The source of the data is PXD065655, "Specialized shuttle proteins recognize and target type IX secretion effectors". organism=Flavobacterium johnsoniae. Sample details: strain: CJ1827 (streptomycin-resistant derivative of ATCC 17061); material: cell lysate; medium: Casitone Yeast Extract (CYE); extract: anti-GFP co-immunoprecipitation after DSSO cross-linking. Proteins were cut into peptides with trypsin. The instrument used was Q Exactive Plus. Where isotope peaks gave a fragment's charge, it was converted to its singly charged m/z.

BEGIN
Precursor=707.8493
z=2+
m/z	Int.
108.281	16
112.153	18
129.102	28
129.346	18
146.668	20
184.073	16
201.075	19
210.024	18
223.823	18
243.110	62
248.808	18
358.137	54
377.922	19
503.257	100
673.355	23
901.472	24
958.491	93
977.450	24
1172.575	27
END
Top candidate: no reliable match